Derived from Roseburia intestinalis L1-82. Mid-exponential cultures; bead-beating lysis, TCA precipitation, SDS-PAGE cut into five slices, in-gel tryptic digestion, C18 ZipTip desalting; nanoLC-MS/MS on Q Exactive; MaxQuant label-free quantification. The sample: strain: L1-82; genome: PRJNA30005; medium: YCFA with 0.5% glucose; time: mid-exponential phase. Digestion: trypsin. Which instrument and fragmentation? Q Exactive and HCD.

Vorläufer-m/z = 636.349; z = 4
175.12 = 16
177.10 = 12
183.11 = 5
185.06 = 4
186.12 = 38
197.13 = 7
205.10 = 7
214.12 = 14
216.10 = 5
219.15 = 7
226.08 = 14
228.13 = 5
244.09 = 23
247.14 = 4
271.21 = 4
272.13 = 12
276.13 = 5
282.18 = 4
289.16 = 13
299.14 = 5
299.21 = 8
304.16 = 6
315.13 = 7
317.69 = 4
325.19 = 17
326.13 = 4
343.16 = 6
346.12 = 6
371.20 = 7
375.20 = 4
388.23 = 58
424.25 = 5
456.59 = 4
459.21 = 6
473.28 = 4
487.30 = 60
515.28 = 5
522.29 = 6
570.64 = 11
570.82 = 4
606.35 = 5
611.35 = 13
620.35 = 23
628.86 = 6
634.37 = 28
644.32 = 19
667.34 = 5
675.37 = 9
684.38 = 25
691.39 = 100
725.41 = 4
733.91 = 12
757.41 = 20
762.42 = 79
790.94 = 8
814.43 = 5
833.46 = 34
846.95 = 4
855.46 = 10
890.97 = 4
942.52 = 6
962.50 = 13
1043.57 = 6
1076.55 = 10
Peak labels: 175.12 y1; 177.10 int(GF-CO); 186.12 int(GK); 197.13 int(PV); 205.10 int(GF); 214.12 int(VN); 216.10 int(NE-CO); 219.15 int(FV-CO); 226.08 int(NE-H2O); 228.13 int(VQ); 244.09 int(NE); 247.14 int(FV); 271.21 a2; 272.13 y2-NH3; 276.13 int(AGF); 282.18 b2-NH3; 289.16 y2; 299.21 b2; 304.16 int(GFV); 315.13 int(NEA); 317.69 y5^2+; 325.19 int(PVQ); 343.16 int(VNE); 346.12 int(SEE); 371.20 y3-NH3; 375.20 int(AGFV); 388.23 y3; 424.25 int(PVQV); 456.59 b12^3+; 459.21 int(ISEE); 487.30 y4; 515.28 b4; 522.29 b9^2+; 570.64 b15^3+; 570.82 b10^2+; 611.35 b11-H2O^2+; 620.35 b11^2+; 634.37 y5; 644.32 b5; 667.34 int(PVQVNE); 675.37 b12-H2O^2+; 684.38 b12^2+; 691.39 y6; 733.91 b13^2+; 757.41 b6; 762.42 y7; 790.94 b14^2+; 814.43 b7; 833.46 y8; 846.95 b15-NH3^2+; 855.46 b15^2+; 890.97 b16^2+; 942.52 b8; 962.50 y9; 1043.57 b9; 1076.55 y10
Candidate: K(cam)ISEEIGKTPVQVNEAAGFVVNR 0.45; (cam)-KISEEIGKTPVQVNEAAGFVVNR 0.45
Localization is not certain.
Precursor neutral mass: 2541.367 Da